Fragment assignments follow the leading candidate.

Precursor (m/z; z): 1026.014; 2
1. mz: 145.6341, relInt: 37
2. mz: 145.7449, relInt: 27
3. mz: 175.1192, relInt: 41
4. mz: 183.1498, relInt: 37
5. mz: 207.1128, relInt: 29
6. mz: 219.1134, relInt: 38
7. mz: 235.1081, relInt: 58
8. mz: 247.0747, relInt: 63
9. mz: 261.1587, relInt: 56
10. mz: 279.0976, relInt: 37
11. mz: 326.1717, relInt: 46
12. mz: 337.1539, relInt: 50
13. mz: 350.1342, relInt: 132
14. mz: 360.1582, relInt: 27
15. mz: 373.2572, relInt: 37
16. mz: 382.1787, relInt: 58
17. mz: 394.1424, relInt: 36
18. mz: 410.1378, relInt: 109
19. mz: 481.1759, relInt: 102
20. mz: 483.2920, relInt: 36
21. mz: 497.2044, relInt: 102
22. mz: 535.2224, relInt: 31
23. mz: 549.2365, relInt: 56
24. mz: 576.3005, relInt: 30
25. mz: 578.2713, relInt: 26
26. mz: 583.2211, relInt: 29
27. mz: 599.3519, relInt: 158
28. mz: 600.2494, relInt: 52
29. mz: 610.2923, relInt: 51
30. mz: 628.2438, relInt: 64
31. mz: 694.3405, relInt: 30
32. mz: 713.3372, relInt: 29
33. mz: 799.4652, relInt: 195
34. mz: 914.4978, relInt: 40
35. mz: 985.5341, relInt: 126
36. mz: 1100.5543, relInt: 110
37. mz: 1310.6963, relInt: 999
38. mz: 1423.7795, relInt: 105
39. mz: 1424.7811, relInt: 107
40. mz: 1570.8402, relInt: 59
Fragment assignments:
y1 +R	175.1192
y3 +VV	373.2572
y5 +PE	599.3519
y7 +SI	799.4652
y8 +D	914.4978
y9 +A	985.5341
y10 +D	1100.5543
y12 +PI	1310.6963
y13 +L	1423.7795
y14 +F	1570.8402
b2 +MD	247.0747
b3 +Y	410.1378
b4 +A	481.1759
b5 +F	628.2438
a5	600.2494
internal YA-CO	207.1128
internal AF	219.1134
internal YA	235.1081
internal FL	261.1587
internal DY	279.0976
internal PID	326.1717
internal DYA	350.1342
internal YAF	382.1787
internal DYAF	497.2044
y13 isotope	1424.7811
Rank 1: MDYAFLPIDADSIPEVVR [99%]
PTMs: none
Elemental formula: C93H143N21O29S
Calculated mass: 2050.0081 Da
Backbone bonds with an ion: 12 of 17
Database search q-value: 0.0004

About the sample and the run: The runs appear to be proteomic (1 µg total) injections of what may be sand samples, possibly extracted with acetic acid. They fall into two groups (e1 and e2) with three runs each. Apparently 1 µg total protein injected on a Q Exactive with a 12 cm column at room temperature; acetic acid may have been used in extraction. Proteolytic enzyme: trypsin. Fragmentation = HCD.